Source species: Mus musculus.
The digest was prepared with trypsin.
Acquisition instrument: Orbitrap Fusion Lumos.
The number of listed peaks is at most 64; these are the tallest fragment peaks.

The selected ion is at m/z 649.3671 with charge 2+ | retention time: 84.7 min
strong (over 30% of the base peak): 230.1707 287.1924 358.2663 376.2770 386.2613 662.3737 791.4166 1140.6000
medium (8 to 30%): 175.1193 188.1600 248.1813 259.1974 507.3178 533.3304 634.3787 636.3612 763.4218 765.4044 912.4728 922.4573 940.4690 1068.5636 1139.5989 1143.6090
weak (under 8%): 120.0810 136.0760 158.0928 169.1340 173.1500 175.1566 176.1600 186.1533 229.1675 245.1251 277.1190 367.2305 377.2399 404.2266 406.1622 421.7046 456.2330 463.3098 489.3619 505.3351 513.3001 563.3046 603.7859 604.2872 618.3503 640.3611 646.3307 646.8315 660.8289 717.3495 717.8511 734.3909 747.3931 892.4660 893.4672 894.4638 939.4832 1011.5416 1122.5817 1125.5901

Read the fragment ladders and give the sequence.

The precursor ion (m/z 649.3671, charge 2+) has a neutral mass of 1296.720 Da.

Series: y; read from: C-terminus; start: water plus a proton (19.018):
y1 376.2770: +357.2592 = K(+229.16)
y2 507.3178: +131.0408 = M
y3 636.3612: +129.0434 = E
y4 765.4044: +129.0432 = E
y5 912.4728: +147.0684 = F
y6 1011.5416: +99.0688 = V
Last y ion to MH+: 286.19 = G with the terminal +229.16

b-ion ladder, read starting at the N-terminus, from a single proton (1.007):
b1 287.1924: +286.1851 = G with the terminal +229.16
b2 386.2613: +99.0689 = V
b3 533.3304: +147.0691 = F
b4 662.3737: +129.0433 = E
b5 791.4166: +129.0429 = E
b6 922.4573: +131.0407 = M
The gap from the last b ion to the whole peptide (MH+, less water) is 357.26, which corresponds to K(+229.16)

The matched peptide is [TMT6plex]-GVFEEMK[TMT6plex], calculated mass 1296.715 Da.

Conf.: secure, 99%
Fragment annotation:
120.08  immonium F
230.17  tag ion
259.20  a1
277.12  int(FE)
287.19  b1
358.27  a2
376.28  y1
386.26  b2
406.16  int(FEE)
505.34  a3
507.32  y2
533.33  b3
618.35  y3-H2O
634.38  a4
636.36  y3
640.36  precursor-H2O^2
662.37  b4
747.39  y4-H2O
763.42  a5
765.40  y4
791.42  b5
894.46  y5-H2O
912.47  y5
922.46  b6
1011.54  y6